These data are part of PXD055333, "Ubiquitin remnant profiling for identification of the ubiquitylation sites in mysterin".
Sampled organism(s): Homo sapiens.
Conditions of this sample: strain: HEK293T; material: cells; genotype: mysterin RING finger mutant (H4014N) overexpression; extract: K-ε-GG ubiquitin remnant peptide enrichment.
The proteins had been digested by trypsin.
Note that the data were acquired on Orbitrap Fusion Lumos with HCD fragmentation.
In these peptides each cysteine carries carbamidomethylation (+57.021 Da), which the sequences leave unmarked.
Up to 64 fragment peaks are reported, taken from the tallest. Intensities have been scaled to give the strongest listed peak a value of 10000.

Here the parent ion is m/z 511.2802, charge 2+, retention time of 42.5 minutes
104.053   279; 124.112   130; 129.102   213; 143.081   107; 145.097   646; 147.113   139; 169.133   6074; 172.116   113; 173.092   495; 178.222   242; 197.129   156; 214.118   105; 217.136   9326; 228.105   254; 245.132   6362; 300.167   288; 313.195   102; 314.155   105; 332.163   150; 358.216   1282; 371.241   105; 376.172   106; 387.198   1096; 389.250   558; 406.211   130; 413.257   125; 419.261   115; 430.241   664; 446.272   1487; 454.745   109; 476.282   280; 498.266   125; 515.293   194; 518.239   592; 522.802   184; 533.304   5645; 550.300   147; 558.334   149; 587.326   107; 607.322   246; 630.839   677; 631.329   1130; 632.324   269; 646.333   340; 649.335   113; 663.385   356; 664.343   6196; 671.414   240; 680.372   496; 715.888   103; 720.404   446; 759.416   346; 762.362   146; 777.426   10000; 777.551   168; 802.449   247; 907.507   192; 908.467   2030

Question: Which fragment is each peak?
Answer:
* 147.113 = y1+ +K
* 389.250 = y2+ +K[+114.0429]
* 446.272 = y3+ +G
* 533.304 = y4+ +S
* 664.343 = y5+ +M
* 777.426 = y6+ +L
* 908.467 = y7+ +M
* 245.132 = b2+ +LM
* 358.216 = b3+ +L
* 129.102 = y1-H2O+
* 371.241 = y2-H2O+
* 515.293 = y4-H2O+
* 646.333 = y5-H2O+
* 759.416 = y6-H2O+
* 217.136 = a2+
* 300.167 = int. GK[+114.0429]
* 314.155 = int. LMS-H2O
* 332.163 = int. LMS
* 376.172 = int. MLM
* 387.198 = int. SGK[+114.0429]
* 518.239 = int. MSGK[+114.0429]
* 104.053 = imm. M

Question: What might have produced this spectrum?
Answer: LMLMSGK[+114.0429]K - secure, 99%

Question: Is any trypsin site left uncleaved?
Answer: Count: 0.

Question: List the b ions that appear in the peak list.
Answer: b2 and b3.

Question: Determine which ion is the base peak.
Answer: m/z 777.426 represents y6+, namely the last 6 residues (LMSGKK), charge 1+.

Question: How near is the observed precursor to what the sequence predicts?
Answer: We calculate m/z 511.2803, so the error is -0.2 ppm.